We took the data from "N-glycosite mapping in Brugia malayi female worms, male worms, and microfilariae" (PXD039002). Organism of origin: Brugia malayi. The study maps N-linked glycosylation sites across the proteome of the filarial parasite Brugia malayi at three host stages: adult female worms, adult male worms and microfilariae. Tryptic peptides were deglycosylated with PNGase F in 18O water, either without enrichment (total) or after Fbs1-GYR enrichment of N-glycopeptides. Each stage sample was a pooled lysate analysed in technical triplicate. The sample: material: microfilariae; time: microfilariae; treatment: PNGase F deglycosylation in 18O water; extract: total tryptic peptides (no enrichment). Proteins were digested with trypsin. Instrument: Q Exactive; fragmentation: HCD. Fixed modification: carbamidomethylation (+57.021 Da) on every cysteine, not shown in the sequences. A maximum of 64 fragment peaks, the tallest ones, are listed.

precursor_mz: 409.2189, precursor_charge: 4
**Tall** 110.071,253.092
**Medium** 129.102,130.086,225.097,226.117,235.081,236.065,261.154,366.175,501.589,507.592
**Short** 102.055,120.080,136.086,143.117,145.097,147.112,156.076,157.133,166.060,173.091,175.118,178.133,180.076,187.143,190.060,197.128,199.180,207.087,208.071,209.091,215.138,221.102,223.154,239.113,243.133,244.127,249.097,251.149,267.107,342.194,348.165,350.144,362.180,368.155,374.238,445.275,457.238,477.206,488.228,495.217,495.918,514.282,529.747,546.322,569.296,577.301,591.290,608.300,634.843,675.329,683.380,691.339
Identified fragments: [(110.071, "immonium H"), (129.102, "y1-H2O"), (366.175, "b3"), (507.592, "y13³⁺"), (130.086, "y1-NH3"), (261.154, "y2"), (147.112, "y1"), (495.217, "int. DHIE"), (102.055, "immonium E"), (348.165, "b3-H2O"), (608.300, "b5"), (546.322, "y5"), (244.127, "y2-NH3"), (445.275, "y4"), (457.238, "y8²⁺"), (683.380, "y6"), (342.194, "y6²⁺"), (350.144, "int. TEH-H2O"), (634.843, "y11²⁺"), (569.296, "y10-H2O²⁺"), (368.155, "int. TEH"), (374.238, "y3")]
Match: IDHIELTEHTALNK [confident]
PTMs: none | Chemical formula: C71H116N20O24 | Theoretical neutral mass: 1632.8471 Da | Mass error: -0.4 ppm | Intensity explained: 51% | Bonds covered: 10 of 13 | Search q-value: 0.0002 | Precursor neutral mass: 1632.846 Da